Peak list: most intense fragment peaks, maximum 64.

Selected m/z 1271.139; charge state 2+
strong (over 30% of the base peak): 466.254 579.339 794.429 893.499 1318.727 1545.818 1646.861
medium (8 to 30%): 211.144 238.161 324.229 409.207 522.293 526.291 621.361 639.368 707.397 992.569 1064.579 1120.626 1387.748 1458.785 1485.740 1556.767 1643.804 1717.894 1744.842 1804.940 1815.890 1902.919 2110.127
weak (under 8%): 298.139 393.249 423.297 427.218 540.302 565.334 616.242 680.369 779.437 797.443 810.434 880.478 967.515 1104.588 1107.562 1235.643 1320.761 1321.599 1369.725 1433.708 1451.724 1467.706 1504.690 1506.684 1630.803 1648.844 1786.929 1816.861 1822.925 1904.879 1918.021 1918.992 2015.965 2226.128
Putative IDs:
#1 VSEPLLSATSAS[+79.9663]PTQVVSQLPMGR[+6.0201] (prob. 99%)
PTMs: phosphorylation on S12 and a heavy SILAC label on R24
Cleavages seen: 17 of 23
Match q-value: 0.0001
Source protein: Myocardin-related transcription factor A (MRTFA, Q969V6)
Residues: 145-168
Organism: Homo sapiens
Neutral mass: 2540.263 Da
Stretches of unproven order: V1-E3, P4-L5, P13-T14, P21-M22, G23-R24
Ion assignments: {"211.14": "int(PL)", "238.16": "y2", "298.14": "b3-H2O", "324.23": "int(PLL)", "427.22": "int(SEPL)", "466.25": "y4", "526.29": "b5", "579.34": "y5", "621.36": "b6-H2O", "639.37": "b6", "707.40": "y6", "779.44": "b8-H2O", "794.43": "y7", "797.44": "b8", "880.48": "b9-H2O", "893.50": "y8", "967.52": "b10-H2O", "992.57": "y9", "1064.58": "y21-H3PO4²⁺", "1120.63": "y10", "1318.73": "y12", "1387.75": "y13-H3PO4", "1451.72": "b15-H3PO4", "1458.79": "y14-H3PO4", "1467.71": "y13-H2O", "1485.74": "y13", "1545.82": "y15-H3PO4", "1556.77": "y14", "1643.80": "y15", "1646.86": "y16-H3PO4", "1717.89": "y17-H3PO4", "1744.84": "y16", "1804.94": "y18-H3PO4", "1815.89": "y17", "1816.86": "b18-H2O", "1902.92": "y18", "1918.02": "y19-H3PO4", "2226.13": "y21"}

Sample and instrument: This sample is of Homo sapiens origin. The sample was digested using trypsin. Instrument used: Q Exactive HF-X. Note that fragments of known charge are reported as if singly charged.